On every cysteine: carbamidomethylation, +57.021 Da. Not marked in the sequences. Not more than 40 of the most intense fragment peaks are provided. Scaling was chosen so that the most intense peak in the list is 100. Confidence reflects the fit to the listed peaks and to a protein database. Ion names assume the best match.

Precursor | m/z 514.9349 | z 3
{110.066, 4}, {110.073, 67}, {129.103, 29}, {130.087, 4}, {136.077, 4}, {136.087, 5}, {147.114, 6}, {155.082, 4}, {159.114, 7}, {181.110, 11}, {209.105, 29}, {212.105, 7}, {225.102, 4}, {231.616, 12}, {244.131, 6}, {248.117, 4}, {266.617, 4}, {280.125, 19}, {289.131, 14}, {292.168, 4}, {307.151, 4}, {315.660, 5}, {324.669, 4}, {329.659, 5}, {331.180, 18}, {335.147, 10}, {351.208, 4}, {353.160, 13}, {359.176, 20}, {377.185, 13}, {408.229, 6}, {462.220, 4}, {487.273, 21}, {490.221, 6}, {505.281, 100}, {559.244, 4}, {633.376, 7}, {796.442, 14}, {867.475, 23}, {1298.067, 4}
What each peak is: 147.114 y1 | 351.208 y3 | 408.229 y4 | 505.281 y5 | 633.376 y6 | 796.442 y7 | 867.475 y8 | 209.105 b2 | 353.160 b4 | 490.221 b5 | 289.131 b6++ | 129.103 y1-H2O | 130.087 y1-NH3 | 335.147 b4-H2O | 559.244 b6-H2O | 280.125 b6-H2O++ | 329.659 b7-H2O++ | 181.110 a2 | 155.082 PG internal | 212.105 PGG internal | 225.102 HS internal | 292.168 YK internal | 359.176 PGGF internal | 110.073 Imm-H | 136.077 Imm-Y
ID: HASGHSVAYKPGGFK
How sure: 0.99
PTMs: none
Elemental formula: C70H103N21O19
Calculated mass: 1541.7739 Da
Share of listed intensity explained: 78%
Cleavages seen: 11 of 14
Protein: Claudin-18 (CLDN18, P56856)
Residues: 212-226
Neutral mass: 1541.783 Da

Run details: The sample was sourced from Homo sapiens. Fragmentation type: HCD.